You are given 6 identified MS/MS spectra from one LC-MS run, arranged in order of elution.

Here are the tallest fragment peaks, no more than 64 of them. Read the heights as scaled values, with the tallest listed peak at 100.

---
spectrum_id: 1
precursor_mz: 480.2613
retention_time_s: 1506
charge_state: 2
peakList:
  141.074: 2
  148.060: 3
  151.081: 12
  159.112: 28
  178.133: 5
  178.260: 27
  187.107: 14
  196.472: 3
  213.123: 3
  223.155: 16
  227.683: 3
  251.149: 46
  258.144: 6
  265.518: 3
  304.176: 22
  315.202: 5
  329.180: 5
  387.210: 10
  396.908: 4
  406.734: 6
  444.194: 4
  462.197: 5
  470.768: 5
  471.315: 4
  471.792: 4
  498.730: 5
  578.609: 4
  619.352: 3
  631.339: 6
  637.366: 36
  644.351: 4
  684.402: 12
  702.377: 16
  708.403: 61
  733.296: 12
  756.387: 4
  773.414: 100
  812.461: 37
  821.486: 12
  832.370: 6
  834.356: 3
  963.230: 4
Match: SVAAKNLQE
Probability correct: 0.98
Chemical formula: C40H70N12O15; Theoretical neutral mass: 958.5084 Da; Source protein: Vimentin (VIM, P08670); Location: 278-286
Assignments: 148.060 y1, 159.112 a2, 187.107 b2, 258.144 b3, 329.180 b4, 387.210 y7^2, 406.734 b8^2, 631.339 y5, 684.402 b7, 702.377 y6, 756.387 y7-NH3, 773.414 y7, 812.461 b8

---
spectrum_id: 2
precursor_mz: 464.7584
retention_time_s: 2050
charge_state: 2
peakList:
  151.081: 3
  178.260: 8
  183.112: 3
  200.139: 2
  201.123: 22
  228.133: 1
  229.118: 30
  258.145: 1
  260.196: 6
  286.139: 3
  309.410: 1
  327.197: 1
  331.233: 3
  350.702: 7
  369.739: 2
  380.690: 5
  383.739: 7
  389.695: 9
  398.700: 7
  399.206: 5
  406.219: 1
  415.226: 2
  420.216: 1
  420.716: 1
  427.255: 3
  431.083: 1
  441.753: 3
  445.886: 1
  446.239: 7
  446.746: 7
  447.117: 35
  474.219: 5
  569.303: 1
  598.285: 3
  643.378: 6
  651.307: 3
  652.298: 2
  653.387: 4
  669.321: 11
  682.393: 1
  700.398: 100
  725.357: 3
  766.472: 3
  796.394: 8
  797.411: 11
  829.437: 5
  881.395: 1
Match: VEGPSQAKI
Probability correct: 0.99
Chemical formula: C40H69N11O14; Theoretical neutral mass: 927.5025 Da; Source protein: Filamin-A (FLNA, P21333); Location: 613-621
Assignments: 200.139 internal AK, 201.123 a2, 229.118 b2, 258.145 a3, 260.196 y2, 286.139 b3, 331.233 y3, 350.702 y7^2, 399.206 b8^2, 406.219 y8-H2O^2, 415.226 y8^2, 598.285 b6, 643.378 y6, 651.307 b7-H2O, 652.298 b7-NH3, 669.321 b7, 682.393 y7-H2O, 700.398 y7, 797.411 b8, 829.437 y8

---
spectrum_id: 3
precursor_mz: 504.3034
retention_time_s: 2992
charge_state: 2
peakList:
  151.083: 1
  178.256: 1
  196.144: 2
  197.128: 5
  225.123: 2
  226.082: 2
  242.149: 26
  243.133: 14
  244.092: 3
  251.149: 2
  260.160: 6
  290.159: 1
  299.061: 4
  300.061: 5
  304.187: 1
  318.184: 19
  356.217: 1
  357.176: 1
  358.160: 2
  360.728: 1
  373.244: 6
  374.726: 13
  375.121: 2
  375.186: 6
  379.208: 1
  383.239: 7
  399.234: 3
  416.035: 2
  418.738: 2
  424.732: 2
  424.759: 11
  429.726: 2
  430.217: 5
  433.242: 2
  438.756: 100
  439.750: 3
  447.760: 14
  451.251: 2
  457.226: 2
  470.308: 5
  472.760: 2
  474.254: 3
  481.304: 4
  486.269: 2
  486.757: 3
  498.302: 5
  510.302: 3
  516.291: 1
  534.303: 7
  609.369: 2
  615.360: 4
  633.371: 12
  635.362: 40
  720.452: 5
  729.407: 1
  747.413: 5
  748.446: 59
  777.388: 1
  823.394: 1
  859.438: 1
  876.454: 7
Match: REIVHIQI
Probability correct: 0.99
Chemical formula: C45H78N14O12; Theoretical neutral mass: 1006.5924 Da; Source protein: Tubulin beta-1 chain (TUBB1, Q9H4B7); Location: 2-9
Assignments: 242.149 y2-H2O, 243.133 y2-NH3, 260.160 y2, 318.184 b5^2, 356.217 y3-NH3, 373.244 y3, 374.726 b6^2, 379.208 internal HIQ, 399.234 b3, 438.756 b7^2, 470.308 a4, 498.302 b4, 510.302 y4, 609.369 y5, 635.362 b5, 720.452 a6, 748.446 b6
Further peaks fit a co-eluting peptide: IHSPVVNEL [z=2] - 251.149 b2, 375.186 y3, 474.254 y4, 534.303 b5, 633.371 b6, 747.413 b7, 876.454 b8

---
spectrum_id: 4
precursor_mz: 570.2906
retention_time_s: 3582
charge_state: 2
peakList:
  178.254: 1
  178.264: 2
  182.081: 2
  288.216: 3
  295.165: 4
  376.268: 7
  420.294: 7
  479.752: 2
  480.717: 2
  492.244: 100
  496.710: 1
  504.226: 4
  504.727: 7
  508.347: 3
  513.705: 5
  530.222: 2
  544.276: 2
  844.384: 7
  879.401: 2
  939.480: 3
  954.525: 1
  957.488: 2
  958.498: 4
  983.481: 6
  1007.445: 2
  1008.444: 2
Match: GVPDNIKSFY
Probability correct: 0.90
Chemical formula: C53H78N12O16; Theoretical neutral mass: 1138.5659 Da; Source protein: Dedicator of cytokinesis protein 4 (DOCK4, Q8N1I0); Location: 1399-1408
Assignments: 182.081 y1, 479.752 b9^2, 492.244 y8^2, 544.276 y4, 958.498 b9, 983.481 y8

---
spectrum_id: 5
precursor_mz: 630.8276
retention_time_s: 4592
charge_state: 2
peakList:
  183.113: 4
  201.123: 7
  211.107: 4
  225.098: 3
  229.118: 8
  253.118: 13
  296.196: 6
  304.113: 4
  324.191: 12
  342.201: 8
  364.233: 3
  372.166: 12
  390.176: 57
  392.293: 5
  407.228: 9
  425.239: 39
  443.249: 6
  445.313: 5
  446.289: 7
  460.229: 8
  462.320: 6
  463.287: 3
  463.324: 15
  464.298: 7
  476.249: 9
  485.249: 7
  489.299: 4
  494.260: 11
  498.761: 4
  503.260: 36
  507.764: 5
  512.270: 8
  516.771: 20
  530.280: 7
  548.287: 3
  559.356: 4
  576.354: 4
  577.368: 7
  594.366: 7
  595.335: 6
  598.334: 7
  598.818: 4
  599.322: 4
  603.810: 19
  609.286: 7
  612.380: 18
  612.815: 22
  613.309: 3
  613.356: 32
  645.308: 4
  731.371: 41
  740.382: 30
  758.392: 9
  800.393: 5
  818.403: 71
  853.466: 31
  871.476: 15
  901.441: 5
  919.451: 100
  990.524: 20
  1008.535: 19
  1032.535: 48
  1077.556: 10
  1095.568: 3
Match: EVITSDILHSF
Probability correct: 0.99
Chemical formula: C57H89N13O19; Theoretical neutral mass: 1259.6398 Da; Source protein: PR domain zinc finger protein 12 (PRDM12, Q9H4Q4); Location: 26-36
Assignments: 201.123 a2, 211.107 b2-H2O, 225.098 internal HS, 229.118 b2, 253.118 y2, 304.113 internal TSD, 324.191 b3-H2O, 342.201 b3, 364.233 internal ILH, 372.166 y3-H2O, 390.176 y3, 425.239 b4-H2O, 443.249 b4, 460.229 y8^2, 485.249 y4-H2O, 503.260 y4, 507.764 y9-H2O^2, 512.270 b5-H2O, 516.771 y9^2, 530.280 b5, 548.287 b10^2, 598.334 y5-H2O, 645.308 b6, 731.371 y6, 740.382 b7-H2O, 758.392 b7, 800.393 y7-H2O, 818.403 y7, 853.466 b8-H2O, 871.476 b8, 901.441 y8-H2O, 919.451 y8, 990.524 b9-H2O, 1008.535 b9, 1032.535 y9, 1077.556 b10-H2O, 1095.568 b10

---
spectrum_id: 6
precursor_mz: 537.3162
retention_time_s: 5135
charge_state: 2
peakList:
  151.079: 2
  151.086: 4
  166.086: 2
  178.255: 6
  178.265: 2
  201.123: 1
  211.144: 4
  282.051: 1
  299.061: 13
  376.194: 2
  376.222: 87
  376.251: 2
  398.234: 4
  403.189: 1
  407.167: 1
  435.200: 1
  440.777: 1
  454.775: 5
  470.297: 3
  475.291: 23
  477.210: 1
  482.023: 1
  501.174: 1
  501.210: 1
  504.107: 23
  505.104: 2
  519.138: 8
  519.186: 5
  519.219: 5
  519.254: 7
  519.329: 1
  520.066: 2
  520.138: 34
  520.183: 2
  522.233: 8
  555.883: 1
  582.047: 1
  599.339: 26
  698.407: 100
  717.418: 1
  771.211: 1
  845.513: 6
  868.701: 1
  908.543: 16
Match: DIKEIVPLF
Probability correct: 0.99
Chemical formula: C52H84N10O14; Theoretical neutral mass: 1072.6168 Da; Source protein: T-complex protein 11-like protein 1 (TCP11L1, Q9NUJ3); Location: 204-212
Assignments: 166.086 y1, 201.123 a2, 211.144 internal PL, 376.222 y3, 398.234 b7^2, 454.775 b8^2, 470.297 internal KEIV, 475.291 y4, 599.339 b5, 698.407 b6, 717.418 y6, 845.513 y7, 908.543 b8

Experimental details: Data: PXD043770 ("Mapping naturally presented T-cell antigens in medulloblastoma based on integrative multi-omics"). The sample under study is from Homo sapiens. Conditions of this sample: material: brain tumor tissue; clinical group: medulloblastoma; extract: HLA class I immunoprecipitation (W6/32). The peptides under study were measured in the absence of a protease digestion step. Data were collected with CID fragmentation on Orbitrap Fusion Lumos.